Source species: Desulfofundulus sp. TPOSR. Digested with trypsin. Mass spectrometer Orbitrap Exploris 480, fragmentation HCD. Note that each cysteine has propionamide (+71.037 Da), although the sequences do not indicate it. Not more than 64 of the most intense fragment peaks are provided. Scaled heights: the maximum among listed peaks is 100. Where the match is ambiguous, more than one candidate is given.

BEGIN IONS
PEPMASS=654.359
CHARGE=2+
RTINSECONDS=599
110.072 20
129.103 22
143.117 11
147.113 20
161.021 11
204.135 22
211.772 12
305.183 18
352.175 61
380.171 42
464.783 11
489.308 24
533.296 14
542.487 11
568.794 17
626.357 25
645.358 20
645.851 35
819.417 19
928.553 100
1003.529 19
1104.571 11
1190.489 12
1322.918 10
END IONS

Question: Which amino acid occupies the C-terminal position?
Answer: It is lysine (K).

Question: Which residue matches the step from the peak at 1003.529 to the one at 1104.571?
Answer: Difference 101.042, in line with threonine (T) (residue mass 101.048).

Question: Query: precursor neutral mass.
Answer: First m/z − 1.00728, then × 2: 1306.703 Da.

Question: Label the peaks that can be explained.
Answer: immonium H at 110.072 | y1-H2O+ at 129.103 | y1+ at 147.113 | y2+ at 204.135 | y3+ at 305.183 | a4+ at 352.175 | b4+ at 380.171 | y9++ at 464.783 | y5+ at 489.308 | y10++ at 533.296 | prec-H2O++ at 645.358 | prec-NH3++ at 645.851 | b8+ at 819.417 | y9+ at 928.553 | b10+ at 1003.529 | b11+ at 1104.571

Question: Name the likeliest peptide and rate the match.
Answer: GANHPVKDLATGK
Probability: 99%

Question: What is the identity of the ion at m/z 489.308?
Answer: For m/z 489.308, the assignment is y5+: the last 5 residues (LATGK), charge 1+.

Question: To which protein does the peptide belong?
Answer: Carbamoyl phosphate synthase small chain (carA, A0A6N7IS43, Desulfofundulus thermobenzoicus), residues 271 to 283 (not unique: other genes encoding it, 1).